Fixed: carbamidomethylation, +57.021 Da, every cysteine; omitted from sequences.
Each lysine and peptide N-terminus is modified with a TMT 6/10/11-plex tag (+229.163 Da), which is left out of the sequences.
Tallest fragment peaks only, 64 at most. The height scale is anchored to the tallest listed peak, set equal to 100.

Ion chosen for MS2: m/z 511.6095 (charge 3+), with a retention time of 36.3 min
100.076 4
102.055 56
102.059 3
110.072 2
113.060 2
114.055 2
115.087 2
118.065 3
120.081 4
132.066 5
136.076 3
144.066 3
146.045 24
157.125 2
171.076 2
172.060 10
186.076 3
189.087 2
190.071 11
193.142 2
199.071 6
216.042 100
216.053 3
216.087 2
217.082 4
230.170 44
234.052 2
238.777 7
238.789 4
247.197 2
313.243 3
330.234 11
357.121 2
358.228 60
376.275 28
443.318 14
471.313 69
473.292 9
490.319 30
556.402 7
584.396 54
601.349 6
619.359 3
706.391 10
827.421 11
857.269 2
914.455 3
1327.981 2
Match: QLLY[+79.9663]SENK
Assignment confidence: secure
Molecular formula: C60[13C]8H112N13[15N]2O22P
Calculated mass: 1531.8053 Da
Error: +0.9 ppm
Matched intensity: 83%
Cleavages seen: 7 of 7
Protein's organism: Homo sapiens
Residues whose order the peaks leave open: none
Peak assignments: 376.275 (y1), 490.319 (y2), 619.359 (y3), 706.391 (y4), 358.228 (b1), 471.313 (b2), 584.396 (b3), 827.421 (b4), 914.455 (b5), 473.292 (y2-NH3), 601.349 (y3-H2O), 330.234 (a1), 443.318 (a2), 556.402 (a3), 189.087 (int(SE-CO)), 199.071 (int(SE-H2O)), 217.082 (int(SE)), 357.121 (int(LY[+79.9663])), 102.055 (E immonium), 136.076 (Y immonium), 216.042 (Y(ph) immonium), 230.170 (tag ion)

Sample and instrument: The origin of the sample is Homo sapiens. Recorded for this sample: material: epithelial cells; health: HER2-positive breast cancer; extract: phosphotyrosine immunoprecipitation and IMAC phosphopeptide enrichment. Digestion: trypsin. The instrument in this experiment was Q Exactive; ions were fragmented by HCD.